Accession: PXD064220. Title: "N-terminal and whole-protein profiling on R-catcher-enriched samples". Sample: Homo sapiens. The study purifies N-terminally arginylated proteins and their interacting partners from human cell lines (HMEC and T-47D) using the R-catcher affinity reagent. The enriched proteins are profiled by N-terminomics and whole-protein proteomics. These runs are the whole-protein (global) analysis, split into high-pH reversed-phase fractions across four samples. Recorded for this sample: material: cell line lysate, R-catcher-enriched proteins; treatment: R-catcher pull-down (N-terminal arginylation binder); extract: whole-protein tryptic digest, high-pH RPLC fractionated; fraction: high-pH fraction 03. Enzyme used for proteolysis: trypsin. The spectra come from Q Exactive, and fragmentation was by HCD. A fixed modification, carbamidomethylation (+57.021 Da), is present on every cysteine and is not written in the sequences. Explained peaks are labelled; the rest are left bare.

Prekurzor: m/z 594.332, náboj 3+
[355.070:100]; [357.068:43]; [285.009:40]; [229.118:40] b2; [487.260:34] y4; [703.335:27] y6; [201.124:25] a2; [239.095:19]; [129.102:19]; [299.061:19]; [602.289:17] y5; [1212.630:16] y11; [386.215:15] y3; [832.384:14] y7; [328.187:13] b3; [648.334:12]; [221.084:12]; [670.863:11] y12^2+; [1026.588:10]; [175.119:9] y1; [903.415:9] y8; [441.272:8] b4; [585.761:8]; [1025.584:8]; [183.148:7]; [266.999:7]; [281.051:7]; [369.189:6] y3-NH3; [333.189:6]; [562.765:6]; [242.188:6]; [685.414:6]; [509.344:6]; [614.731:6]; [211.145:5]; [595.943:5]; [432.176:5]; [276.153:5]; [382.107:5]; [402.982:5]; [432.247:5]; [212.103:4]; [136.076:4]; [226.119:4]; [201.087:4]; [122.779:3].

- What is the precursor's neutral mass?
  A neutral mass of 1779.974 Da follows from (m/z − 1.00728) × 3.

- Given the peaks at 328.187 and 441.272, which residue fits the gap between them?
  A residue mass of 113.084, that of leucine or isoleucine (L/I), matches the observed gap of 113.085.

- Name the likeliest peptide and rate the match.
  VEVIKPLVAETDTPNR (confidence 99%)

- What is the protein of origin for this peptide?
  3-hydroxy-3-methylglutaryl-coenzyme A reductase (HMGCR, P04035), residues 397 to 412.

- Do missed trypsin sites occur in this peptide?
  Missed cleavages: none.

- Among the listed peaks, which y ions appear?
  y1, y3, y4, y5, y6, y7, y8, y11 and y12.